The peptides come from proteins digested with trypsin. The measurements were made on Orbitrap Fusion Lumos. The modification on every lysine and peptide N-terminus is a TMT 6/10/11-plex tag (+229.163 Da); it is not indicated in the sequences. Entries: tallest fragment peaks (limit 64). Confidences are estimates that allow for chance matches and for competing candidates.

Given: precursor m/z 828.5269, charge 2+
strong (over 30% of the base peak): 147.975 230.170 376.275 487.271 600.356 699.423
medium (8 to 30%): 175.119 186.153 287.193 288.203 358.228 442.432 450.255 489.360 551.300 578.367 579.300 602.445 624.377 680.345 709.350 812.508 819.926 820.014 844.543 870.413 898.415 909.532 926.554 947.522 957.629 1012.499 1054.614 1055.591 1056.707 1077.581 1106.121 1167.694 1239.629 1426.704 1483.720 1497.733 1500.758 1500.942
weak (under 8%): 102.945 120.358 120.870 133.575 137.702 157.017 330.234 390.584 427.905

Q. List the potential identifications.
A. QELVLNQLIK
Est. probability: 0.99

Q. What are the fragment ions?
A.
- y1, 376.275
- y2, 489.360
- y3, 602.445
- y5, 844.543
- y6, 957.629
- y7, 1056.707
- b1, 358.228
- b2, 487.271
- b3, 600.356
- b4, 699.423
- b5, 812.508
- b6, 926.554
- b7, 1054.614
- b8, 1167.694
- b6-NH3, 909.532
- a1, 330.234
- precursor-NH3²⁺, 820.014
- whole tag, 230.170

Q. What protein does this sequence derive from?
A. HAUS augmin like complex subunit 3 (HAUS3, A0A8C0RYK7), residues 370 to 379.

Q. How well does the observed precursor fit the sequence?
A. The calculated m/z equals 828.5266; accordingly, the error equals +0.3 ppm.